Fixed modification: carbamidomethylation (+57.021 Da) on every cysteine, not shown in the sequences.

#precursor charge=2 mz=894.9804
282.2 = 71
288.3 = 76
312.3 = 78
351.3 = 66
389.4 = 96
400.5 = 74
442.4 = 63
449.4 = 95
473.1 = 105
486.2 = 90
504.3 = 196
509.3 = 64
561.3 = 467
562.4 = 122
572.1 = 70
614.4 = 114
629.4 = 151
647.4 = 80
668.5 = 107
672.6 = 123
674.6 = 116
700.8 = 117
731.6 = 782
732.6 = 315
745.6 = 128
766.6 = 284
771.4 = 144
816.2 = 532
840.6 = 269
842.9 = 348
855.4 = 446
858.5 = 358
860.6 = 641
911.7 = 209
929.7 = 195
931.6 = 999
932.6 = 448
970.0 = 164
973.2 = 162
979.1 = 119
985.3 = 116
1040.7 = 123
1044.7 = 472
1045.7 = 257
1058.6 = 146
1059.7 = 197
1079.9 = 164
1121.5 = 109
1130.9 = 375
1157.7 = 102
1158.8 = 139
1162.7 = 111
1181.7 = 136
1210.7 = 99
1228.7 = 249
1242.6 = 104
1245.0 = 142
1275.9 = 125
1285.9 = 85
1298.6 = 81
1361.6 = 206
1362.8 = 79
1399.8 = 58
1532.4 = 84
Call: SAVGLGM(ox)LLAEGIGDTIR [99%]
Elemental formula: C76H133N21O26S | Theoretical neutral mass: 1787.9451 Da | Mass error: +0.6 ppm | Explained intensity: 63% | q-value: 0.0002 | Order not fixed by the main ion series: S1-A2, G4-L5, G6-M7, I17-R18
Peak labels:
y2: 288.3
y3: 389.4
a5: 400.5
y4: 504.3
y5: 561.3
y5 M+1: 562.4
b7-H2O: 614.4
y6: 674.6
y7: 731.6
y7 M+1: 732.6
b8: 745.6
y15^2+: 766.6
y16^2+: 816.2
b9-H2O: 840.6
b9: 858.5
y8: 860.6
b10: 929.7
y9: 931.6
y9 M+1: 932.6
b11-H2O: 1040.7
y10: 1044.7
y10 M+1: 1045.7
b11: 1058.6
y11: 1157.7
b13-H2O: 1210.7
b13: 1228.7
b14: 1285.9
y13: 1361.6
y13 M+1: 1362.8

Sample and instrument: Digestion of the proteins employed trypsin. The experiment used LTQ Orbitrap Velos as its mass spectrometer. Fragment masses are of low resolution, good to about 0.5 m/z.